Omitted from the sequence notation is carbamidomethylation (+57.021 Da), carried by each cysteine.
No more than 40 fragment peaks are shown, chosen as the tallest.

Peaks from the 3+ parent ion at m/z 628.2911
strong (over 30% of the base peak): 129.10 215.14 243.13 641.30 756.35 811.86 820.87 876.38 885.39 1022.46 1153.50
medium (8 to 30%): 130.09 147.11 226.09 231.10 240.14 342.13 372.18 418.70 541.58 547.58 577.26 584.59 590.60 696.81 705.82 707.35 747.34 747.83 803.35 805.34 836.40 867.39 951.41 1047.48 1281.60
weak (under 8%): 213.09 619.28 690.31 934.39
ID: LEETEKMADESERGMK (almost certain, 99%)
PTMs: none
Share of listed intensity explained: 90%
Bond coverage: 12 of 15
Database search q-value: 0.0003
Protein match: Tropomyosin beta chain isoform X1 (TPM2, A0ABM5FUY5)
Position in protein: 113-128
Organism: Pogona vitticeps
Precursor neutral mass: 1881.851 Da
Peaks accounted for: 215.14 a2+, 820.87 y14++, 885.39 y15++, 243.13 b2+, 756.35 y13++, 129.10 y1-H2O+, 811.86 y14-H2O++, 1022.46 y9+, 1153.50 y10+, 641.30 y11++, 876.38 y15-H2O++, 951.41 y8+, 707.35 y6+, 836.40 y7+, 705.82 y12++, 418.70 y7++, 147.11 y1+, 1281.60 y11+, 547.58 y14+++, 747.83 y13-NH3++, 577.26 y10++, 130.09 y1-NH3+, 231.10 int(ET), 803.35 b14++, 590.60 y15+++, 747.34 y13-H2O++, 696.81 y12-H2O++, 372.18 b3+, 934.39 y8-NH3+, 213.09 int(ET-H2O)

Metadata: The study's record names Anolis carolinensis and Pogona vitticeps. Tissue lysed in urea/thiourea/CHAPSO/DTT at 70 °C, homogenized, reduced, alkylated, SP3 bead cleanup, trypsin/LysC digestion, SPE; nano-LC Ultimate 3000 with Orbitrap Exploris 480 and FAIMS. Conditions of this sample: material: back skin. Cleavage enzyme: trypsin. Instrument: Orbitrap Exploris 480, HCD.